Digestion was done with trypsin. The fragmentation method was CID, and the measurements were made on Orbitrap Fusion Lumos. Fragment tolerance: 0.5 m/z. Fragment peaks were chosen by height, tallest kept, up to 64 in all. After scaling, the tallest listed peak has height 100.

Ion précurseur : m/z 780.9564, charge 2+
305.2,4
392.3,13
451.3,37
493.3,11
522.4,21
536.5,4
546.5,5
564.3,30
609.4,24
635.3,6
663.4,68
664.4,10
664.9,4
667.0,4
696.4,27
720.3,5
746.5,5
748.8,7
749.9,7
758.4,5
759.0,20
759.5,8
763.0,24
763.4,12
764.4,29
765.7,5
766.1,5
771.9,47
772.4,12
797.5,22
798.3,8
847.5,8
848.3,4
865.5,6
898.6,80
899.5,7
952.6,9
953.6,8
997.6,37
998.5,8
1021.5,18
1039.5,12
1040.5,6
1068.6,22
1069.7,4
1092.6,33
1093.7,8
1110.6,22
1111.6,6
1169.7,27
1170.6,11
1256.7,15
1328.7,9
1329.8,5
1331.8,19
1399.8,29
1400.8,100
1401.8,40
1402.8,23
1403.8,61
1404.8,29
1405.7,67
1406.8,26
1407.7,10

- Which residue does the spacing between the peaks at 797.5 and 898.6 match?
  A difference of 101.1 is observed; it matches threonine (T), residue mass 101.0.

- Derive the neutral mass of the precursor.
  Take the m/z, subtract 1.00728, multiply what remains by 2, and you get 1559.898 Da.

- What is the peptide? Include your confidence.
  (+304.21)-STAVTTSSAK(+304.21) (confidence 99%)

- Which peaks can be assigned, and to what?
  b1 392.3, y1 451.3, b2 493.3, y2 522.4, b3 564.3, y3 609.4, a4 635.3, b4 663.4, b4 13C 664.4, y4 696.4, b5-H2O 746.5, b5 764.4, precursor-H2O^2 771.9, y5 797.5, y5 13C 798.3, b6-H2O 847.5, b6-H2O 13C 848.3, b6 865.5, y6 898.6, y6 13C 899.5, b7 952.6, y7 997.6, y7 13C 998.5, b8-H2O 1021.5, b8 1039.5, b8 13C 1040.5, y8 1068.6, y8 13C 1069.7, b9-H2O 1092.6, b9-H2O 13C 1093.7, b9 1110.6, b9 13C 1111.6, y9 1169.7, y9 13C 1170.6

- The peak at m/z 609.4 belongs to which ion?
  The identity of the m/z 609.4 peak is y3: the last 3 residues (SAK), charge 1+.

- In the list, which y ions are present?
  y1, y2, y3, y4, y5, y6, y7, y8 and y9.

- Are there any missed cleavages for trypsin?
  No missed cleavages.